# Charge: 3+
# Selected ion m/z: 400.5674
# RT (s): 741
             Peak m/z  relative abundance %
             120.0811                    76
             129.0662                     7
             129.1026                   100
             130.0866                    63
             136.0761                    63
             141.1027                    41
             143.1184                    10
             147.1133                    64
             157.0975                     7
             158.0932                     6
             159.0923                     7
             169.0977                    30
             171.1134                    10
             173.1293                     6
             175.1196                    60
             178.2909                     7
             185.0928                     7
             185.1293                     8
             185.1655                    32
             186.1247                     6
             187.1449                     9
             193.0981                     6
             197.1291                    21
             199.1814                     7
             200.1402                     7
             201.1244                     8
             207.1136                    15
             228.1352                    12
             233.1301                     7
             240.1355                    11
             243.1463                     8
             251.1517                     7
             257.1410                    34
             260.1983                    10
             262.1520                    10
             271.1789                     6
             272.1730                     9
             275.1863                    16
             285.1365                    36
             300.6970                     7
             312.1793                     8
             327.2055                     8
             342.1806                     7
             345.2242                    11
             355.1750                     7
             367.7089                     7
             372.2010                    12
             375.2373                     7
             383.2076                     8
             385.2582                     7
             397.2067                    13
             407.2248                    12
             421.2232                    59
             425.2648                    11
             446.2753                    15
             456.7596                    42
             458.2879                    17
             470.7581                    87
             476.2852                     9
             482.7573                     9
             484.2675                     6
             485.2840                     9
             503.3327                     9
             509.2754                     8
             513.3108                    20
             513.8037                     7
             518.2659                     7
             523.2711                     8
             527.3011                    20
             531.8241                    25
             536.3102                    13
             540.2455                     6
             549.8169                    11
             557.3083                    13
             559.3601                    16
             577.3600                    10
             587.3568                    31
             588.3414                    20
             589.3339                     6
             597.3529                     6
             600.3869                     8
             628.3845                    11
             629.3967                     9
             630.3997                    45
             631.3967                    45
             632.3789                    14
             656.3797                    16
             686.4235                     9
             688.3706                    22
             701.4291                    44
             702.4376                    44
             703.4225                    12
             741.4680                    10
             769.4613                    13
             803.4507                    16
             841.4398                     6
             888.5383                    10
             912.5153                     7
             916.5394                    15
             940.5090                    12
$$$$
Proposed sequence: HFSALREVIK
ID confidence: 0.98
Next best: -
PTMs: none; Precursor mass error: -1.6 ppm; Backbone bonds with an ion: 5 of 9; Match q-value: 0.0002
Peak identities: {"y1": 147.1133, "y2": 260.1983, "y8^2+": 458.2879, "y9^2+": 531.8241, "b2": 285.1365, "b7": 841.4398, "b7^2+": 421.2232, "b8": 940.5090, "b8^2+": 470.7581, "b9^2+": 527.3011, "y1-H2O": 129.1026, "y1-NH3": 130.0866, "a2": 257.1410, "a8": 912.5153, "immonium F": 120.0811}

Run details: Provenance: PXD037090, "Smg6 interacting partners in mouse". In terms of species, the sample is from Mus musculus. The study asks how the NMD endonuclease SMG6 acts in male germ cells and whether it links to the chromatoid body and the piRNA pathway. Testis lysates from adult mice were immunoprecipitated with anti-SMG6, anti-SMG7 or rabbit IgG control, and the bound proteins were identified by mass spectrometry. Recorded for this sample: material: chromatoid body from testis; genotype: control (Smg6 floxed, Ngn3-Cre negative); extract: DDX4 immunoprecipitation (chromatoid body isolation). Digestion enzyme: trypsin. The peptide ions were fragmented by HCD; the mass spectrometer was LTQ Orbitrap Elite.